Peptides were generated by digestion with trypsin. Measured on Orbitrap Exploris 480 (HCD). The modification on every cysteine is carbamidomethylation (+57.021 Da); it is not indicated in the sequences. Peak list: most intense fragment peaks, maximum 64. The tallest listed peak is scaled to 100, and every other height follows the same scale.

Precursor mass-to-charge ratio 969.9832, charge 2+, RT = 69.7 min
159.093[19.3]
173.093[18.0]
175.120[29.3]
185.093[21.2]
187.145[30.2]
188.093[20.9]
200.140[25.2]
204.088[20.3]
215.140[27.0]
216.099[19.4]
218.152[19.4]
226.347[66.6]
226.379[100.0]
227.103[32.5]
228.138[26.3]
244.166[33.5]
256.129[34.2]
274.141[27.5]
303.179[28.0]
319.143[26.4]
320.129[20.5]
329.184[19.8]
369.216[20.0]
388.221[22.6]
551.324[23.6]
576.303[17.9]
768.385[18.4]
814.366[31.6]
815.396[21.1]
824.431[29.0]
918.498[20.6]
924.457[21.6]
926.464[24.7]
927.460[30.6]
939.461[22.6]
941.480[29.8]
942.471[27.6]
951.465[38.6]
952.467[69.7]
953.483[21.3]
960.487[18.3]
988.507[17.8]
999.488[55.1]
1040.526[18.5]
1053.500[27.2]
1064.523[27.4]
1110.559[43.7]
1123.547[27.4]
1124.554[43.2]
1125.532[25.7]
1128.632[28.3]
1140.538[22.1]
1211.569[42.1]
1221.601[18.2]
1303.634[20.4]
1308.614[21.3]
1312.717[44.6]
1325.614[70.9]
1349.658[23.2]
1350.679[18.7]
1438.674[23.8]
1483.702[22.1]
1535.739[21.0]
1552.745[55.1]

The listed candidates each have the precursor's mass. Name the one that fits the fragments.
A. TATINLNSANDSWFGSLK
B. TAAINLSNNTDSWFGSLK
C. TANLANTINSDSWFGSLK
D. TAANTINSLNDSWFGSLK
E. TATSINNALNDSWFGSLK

The answer is A, TATINLNSANDSWFGSLK. b and y ions that find a matching peak: 12 for A, 5 for B, 6 for C, 6 for D and 7 for E.

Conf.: near certain
Peak labels:
159.093: Imm-W
173.093: b2
256.129: b3-H2O
274.141: b3
329.184: TIN internal
369.216: b4-H2O
551.324: y5
824.431: y7
939.461: y8
1053.500: y9
1124.554: y10
1211.569: y11
1325.614: y12
1438.674: y13
1535.739: b14
1552.745: y14